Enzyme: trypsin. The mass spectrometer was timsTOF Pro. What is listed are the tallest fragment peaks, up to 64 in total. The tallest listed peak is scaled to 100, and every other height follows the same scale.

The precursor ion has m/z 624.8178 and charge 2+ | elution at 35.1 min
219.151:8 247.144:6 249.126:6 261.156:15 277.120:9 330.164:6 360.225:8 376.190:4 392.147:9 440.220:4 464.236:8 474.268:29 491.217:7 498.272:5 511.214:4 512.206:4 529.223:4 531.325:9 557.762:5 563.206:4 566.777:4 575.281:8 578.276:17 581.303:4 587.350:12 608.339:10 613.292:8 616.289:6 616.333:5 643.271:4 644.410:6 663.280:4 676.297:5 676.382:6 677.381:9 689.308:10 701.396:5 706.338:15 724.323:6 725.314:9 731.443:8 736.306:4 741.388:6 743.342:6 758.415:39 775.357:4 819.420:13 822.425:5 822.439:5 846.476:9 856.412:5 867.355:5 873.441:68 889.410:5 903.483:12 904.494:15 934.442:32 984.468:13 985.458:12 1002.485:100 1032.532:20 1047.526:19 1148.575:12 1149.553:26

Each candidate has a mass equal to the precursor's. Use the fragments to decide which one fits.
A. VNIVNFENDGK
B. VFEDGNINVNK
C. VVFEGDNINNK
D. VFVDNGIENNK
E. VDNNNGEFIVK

Answer B: VFEDGNINVNK. Matches among the b and y ions: 2 for A, 15 for B, 3 for C, 5 for D and 2 for E.

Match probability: 0.99
Labelled peaks:
mz,ion
261.156,y2
360.225,y3
474.268,y4
587.350,y5
701.396,y6
758.415,y7
873.441,y8
1002.485,y9
1149.553,y10
575.281,y10++
247.144,b2
376.190,b3
491.217,b4
775.357,b7
889.410,b8
741.388,y7-NH3
856.412,y8-NH3
984.468,y9-H2O
985.458,y9-NH3
219.151,a2
249.126,internal-FE-CO
277.120,internal-FE
392.147,internal-FED